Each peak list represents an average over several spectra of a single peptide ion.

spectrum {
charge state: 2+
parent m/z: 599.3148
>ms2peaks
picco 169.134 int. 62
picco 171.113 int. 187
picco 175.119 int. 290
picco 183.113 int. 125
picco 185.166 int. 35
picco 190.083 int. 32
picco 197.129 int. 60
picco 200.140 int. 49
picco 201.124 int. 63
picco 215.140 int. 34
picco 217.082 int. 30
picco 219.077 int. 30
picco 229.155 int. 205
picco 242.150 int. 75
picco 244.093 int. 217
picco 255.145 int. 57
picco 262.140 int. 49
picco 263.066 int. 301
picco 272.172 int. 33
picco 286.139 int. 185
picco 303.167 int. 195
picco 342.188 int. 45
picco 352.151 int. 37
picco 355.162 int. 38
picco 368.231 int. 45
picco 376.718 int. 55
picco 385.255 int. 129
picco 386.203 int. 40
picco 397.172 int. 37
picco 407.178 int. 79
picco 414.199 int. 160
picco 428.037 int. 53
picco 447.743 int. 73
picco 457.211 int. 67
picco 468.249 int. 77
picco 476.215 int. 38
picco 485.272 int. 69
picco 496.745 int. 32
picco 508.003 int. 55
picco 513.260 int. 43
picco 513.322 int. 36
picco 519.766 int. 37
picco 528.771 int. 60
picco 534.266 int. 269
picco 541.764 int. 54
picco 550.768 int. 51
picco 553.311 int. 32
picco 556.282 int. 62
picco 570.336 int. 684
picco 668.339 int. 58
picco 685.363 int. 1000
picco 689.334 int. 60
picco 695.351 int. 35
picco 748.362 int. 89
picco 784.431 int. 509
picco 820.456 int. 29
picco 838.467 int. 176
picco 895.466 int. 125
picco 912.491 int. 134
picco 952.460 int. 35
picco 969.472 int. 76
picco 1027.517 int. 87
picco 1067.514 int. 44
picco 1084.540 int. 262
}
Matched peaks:
229.155  y2 +PL
385.255  y3 +R
570.336  y5 +GQ
685.363  y6 +D
784.431  y7 +V
912.491  y8 +Q
1027.517  y9 +D
1084.540  y10 +G
171.113  b2 +LG
286.139  b3 +D
414.199  b4 +Q
969.472  b9
368.231  y3-17
553.311  y5-17
668.339  y6-17
895.466  y8-17
447.743  y8-18^2
1067.514  y10-17
397.172  b4-17
386.203  a4
244.093  int DQ
342.188  int GQR
457.211  int DGQR
Possible sequences:
- LGDQVDGQRPL: confident, 99%
Molecular formula: C50H84N16O18; Cleavages seen: 8 of 10; Protein: Thymidine phosphorylase (deoA, P07650); Order not shown by the fragments: G7-Q8, P10-L11

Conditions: The sample material stems from Escherichia coli. These are HCD spectra.